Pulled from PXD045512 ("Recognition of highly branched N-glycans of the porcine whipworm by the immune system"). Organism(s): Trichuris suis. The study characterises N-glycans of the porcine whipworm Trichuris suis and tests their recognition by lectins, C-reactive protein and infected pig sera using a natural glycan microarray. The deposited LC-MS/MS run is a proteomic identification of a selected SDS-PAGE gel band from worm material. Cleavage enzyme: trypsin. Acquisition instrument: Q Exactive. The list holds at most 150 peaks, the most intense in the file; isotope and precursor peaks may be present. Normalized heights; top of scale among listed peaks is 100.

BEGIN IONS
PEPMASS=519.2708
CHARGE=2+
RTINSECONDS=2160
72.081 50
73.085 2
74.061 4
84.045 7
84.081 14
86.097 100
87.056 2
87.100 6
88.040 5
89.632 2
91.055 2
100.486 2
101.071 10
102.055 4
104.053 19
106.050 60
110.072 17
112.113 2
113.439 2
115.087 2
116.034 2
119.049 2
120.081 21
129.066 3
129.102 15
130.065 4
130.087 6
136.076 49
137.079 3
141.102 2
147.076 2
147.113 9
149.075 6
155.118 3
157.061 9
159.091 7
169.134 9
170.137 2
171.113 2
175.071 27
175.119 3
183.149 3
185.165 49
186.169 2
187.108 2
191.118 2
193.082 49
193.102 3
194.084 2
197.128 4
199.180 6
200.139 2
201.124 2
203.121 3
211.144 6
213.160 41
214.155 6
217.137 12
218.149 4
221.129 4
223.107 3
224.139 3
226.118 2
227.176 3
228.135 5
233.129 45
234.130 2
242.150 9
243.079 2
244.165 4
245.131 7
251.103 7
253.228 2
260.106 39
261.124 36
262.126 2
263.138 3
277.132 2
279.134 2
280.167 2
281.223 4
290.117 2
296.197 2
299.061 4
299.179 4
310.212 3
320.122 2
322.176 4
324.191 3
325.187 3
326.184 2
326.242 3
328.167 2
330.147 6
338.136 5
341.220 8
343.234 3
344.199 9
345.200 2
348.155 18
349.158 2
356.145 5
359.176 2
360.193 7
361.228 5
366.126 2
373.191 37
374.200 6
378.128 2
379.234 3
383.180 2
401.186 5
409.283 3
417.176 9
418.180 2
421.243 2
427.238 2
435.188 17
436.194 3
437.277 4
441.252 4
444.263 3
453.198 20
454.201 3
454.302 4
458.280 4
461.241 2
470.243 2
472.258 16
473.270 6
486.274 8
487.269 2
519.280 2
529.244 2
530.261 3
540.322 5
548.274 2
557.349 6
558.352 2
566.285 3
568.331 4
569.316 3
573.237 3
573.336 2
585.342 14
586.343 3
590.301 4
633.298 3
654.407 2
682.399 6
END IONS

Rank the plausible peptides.
1. VLMQLPYSS [99%]

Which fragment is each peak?
y1+ 106.050 | y2+ 193.082 | y3+ 356.145 | y4+ 453.198 | y5+ 566.285 | b2+ 213.160 | b3+ 344.199 | b4+ 472.258 | b5+ 585.342 | b6+ 682.399 | y1-H2O+ 88.040 | y2-H2O+ 175.071 | y3-H2O+ 338.136 | y4-H2O+ 435.188 | y5-H2O+ 548.274 | a2+ 185.165 | a4+ 444.263 | a5+ 557.349 | int(LP-CO) 183.149 | int(LP) 211.144 | int(QL-CO) 214.155 | int(LM-CO) 217.137 | int(YS-CO) 223.107 | int(PY-CO) 233.129 | int(QL) 242.150 | int(LM) 245.131 | int(YS) 251.103 | int(MQ) 260.106 | int(PY) 261.124 | int(PYS-H2O) 330.147 | int(PYS) 348.155 | int(LMQ) 373.191 | int(LPYS) 461.241 | int(MQLP) 470.243 | int(LMQL) 486.274 | Imm-V 72.081 | Imm-Q-NH3 84.045 | Imm-L/I 86.097 | Imm-Q 101.071 | Imm-M 104.053 | Imm-Y 136.076 | Imm-V M+1 73.085 | Imm-L/I M+1 87.100 | Imm-Y M+1 137.079 | a2+ M+1 186.169 | y2+ M+1 194.084 | int(PY-CO) M+1 234.130 | int(PY) M+1 262.126 | b3+ M+1 345.200 | int(PYS) M+1 349.158 | y4-H2O+ M+1 436.194 | y4+ M+1 454.201 | a5+ M+1 558.352 | b5+ M+1 586.343

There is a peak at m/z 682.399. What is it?
m/z 682.399 corresponds to b6+, i.e. the first 6 residues (VLMQLP), charge 1+.

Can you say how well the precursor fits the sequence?
We calculate m/z 519.2704, so the error is +0.7 ppm.

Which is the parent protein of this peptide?
Uncharacterized protein (M513_10152, A0A085LVK4), residues 347 to 355; number of other genes with the same peptide: 1.